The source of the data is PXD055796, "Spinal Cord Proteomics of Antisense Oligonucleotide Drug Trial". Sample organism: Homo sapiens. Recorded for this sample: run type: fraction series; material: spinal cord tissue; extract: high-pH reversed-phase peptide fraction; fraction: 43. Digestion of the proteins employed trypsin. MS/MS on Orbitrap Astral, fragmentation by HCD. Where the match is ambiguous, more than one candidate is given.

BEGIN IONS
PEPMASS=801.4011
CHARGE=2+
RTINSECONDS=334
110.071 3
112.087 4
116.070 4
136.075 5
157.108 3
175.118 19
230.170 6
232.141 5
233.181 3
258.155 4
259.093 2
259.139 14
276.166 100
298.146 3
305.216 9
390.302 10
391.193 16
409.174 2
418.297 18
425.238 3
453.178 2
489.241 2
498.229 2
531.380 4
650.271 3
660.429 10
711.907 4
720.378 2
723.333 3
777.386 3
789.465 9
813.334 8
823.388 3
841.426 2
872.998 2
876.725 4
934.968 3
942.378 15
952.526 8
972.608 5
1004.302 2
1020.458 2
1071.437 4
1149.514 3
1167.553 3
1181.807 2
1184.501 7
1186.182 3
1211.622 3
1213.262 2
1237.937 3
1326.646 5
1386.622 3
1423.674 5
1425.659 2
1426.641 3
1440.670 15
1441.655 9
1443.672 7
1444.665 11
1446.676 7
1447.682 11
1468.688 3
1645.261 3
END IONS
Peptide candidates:
  [+304.2071]-LLEEYGSDDTR (prob. 99%)
PTMs: a TMTpro tag on the N-terminus | Calculated mass: 1600.7905 Da | Explained intensity: 62% | From protein: Utrophin (UTRN, P46939) | Organism: Homo sapiens | Order not fixed by the main ion series: G6-D8
Assigned peaks: 112.09 R-NH3 immonium; 136.08 Y immonium; 157.11 y1-H2O+; 175.12 y1+; 258.16 y2-H2O+; 259.09 internal EE; 259.14 y2-NH3+; 276.17 y2+; 305.22 intact tag; 390.30 a1+; 391.19 y3+; 418.30 b1+; 531.38 b2+; 650.27 y6+; 660.43 b3+; 789.47 b4+; 813.33 y7+; 942.38 y8+; 952.53 b5+; 1184.50 y10+; 1211.62 b8+; 1326.65 b9+